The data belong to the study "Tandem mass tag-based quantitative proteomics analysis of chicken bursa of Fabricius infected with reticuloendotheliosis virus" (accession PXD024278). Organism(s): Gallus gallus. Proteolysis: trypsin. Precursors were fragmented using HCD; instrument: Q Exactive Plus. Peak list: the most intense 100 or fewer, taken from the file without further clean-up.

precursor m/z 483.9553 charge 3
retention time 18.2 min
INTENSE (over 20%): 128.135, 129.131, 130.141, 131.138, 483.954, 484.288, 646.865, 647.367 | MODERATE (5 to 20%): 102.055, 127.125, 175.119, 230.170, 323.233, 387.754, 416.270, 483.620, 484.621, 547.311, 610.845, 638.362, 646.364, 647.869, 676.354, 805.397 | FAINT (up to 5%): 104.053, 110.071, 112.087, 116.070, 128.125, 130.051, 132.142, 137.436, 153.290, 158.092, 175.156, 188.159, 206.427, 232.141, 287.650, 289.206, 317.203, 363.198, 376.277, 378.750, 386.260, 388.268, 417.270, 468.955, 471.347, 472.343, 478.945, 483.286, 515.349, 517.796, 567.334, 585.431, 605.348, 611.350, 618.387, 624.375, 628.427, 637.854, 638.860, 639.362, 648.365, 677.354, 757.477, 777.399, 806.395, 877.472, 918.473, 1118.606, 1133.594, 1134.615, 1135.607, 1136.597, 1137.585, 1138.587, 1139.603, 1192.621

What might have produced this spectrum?
  [TMT6plex]-SVMEELK[TMT6plex]R 0.99

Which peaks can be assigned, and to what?
precursor³⁺ = 483.954, precursor³⁺ 13C = 484.288, reporter = 131.138, reporter = 130.141, reporter = 129.131, reporter = 128.135, reporter = 127.125, y1 = 175.119, whole tag = 230.170, y4²⁺ = 387.754, b5 = 805.397, b2 = 416.270, y3²⁺ = 323.233, b4 = 676.354, b3 = 547.311, precursor³⁺ 13C2 = 484.621, imm. E = 102.055, y2-NH3 = 515.349, b1 = 317.203, imm. M = 104.053, y7²⁺ = 567.334, y6²⁺ = 517.796, y1-NH3 = 158.092, b5 13C = 806.395, imm. R-NH3 = 112.087, y4-NH3 = 757.477, a5 = 777.399, y3-NH3 = 628.427, b4 13C = 677.354, b6 = 918.473, y4-H2O²⁺ = 378.750, a1 = 289.206, int(LK[TMT6plex]) = 471.347, reporter = 128.125, b2 13C = 417.270, reporter 13C = 132.142